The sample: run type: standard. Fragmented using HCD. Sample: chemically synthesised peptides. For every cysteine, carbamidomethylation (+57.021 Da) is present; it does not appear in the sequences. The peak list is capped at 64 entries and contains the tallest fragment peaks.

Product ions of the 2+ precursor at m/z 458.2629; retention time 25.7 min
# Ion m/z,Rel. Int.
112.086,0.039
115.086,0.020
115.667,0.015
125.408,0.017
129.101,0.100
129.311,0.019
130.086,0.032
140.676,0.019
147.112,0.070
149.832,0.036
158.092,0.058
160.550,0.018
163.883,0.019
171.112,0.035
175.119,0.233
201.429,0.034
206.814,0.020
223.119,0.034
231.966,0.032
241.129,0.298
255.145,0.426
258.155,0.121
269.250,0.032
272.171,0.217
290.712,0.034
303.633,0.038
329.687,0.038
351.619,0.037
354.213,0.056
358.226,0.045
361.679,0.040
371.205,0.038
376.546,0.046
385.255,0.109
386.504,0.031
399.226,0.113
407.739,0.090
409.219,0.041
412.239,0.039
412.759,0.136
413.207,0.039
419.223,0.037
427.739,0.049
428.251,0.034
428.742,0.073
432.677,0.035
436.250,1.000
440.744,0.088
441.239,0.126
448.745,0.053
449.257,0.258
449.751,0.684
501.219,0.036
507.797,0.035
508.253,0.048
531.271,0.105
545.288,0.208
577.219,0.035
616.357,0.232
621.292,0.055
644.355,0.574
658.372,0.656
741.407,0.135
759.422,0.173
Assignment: TRLCLPR
Conf.: near certain, 99%
PTMs: only the fixed ones; Chemical formula: C38H70N14O10S; Error: -0.8 ppm; Explained intensity: 61%; Backbone bonds with an ion: 6 of 6; Neutral mass: 914.511 Da; Residues whose order the peaks leave open: none
Marked peaks: {"175.119": "y(1)", "272.171": "y(2)", "385.255": "y(3)", "545.288": "y(4)", "658.372": "y(5)", "329.687": "y(5)^2", "407.739": "y(6)^2", "258.155": "b(2)", "531.271": "b(4)", "644.355": "b(5)", "741.407": "b(6)", "371.205": "b(6)^2", "158.092": "y(1)-NH3", "255.145": "y(2)-NH3", "399.226": "y(6)-NH3^2", "241.129": "b(2)-NH3", "354.213": "b(3)-NH3", "616.357": "a(5)", "449.257": "p-H2O^2", "449.751": "p-NH3^2", "112.086": "R-NH3 immonium"}